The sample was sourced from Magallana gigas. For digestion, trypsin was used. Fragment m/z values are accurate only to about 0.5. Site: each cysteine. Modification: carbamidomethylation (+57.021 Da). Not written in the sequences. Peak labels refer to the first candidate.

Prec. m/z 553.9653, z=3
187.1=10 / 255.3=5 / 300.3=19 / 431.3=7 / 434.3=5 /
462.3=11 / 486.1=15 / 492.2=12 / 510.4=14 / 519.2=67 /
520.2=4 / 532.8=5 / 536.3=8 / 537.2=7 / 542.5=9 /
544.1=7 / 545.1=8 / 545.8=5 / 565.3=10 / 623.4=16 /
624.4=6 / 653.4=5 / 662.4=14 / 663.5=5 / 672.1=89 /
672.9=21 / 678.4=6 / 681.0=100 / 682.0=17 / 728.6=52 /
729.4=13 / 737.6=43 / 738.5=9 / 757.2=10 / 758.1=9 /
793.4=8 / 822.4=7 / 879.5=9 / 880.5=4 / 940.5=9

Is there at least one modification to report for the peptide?
The answer is no.

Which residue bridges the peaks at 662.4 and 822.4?
Delta = 160.0; match: cysteine (C) with carbamidomethylation (residue mass 160.0).

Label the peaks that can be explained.
* 681.0 = y12(2+)
* 672.1 = y12-18(2+)
* 519.2 = y9(2+)
* 728.6 = y13-18(2+)
* 737.6 = y13(2+) or b7
* 300.3 = b3
* 623.4 = b6
* 662.4 = y6
* 510.4 = b5
* 462.3 = y8(2+)
* 187.1 = b2
* 822.4 = y7
* 624.4 = b6 13C
* 663.5 = y6 13C
* 434.3 = y4

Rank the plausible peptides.
SVIPIINTCIDGMVK
Confidence in the match: high, 99%

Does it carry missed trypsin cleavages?
None were missed.

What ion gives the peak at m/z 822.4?
Ion: y7. m/z: 822.4. Corresponds to the last 7 residues (CIDGMVK), charge 1+.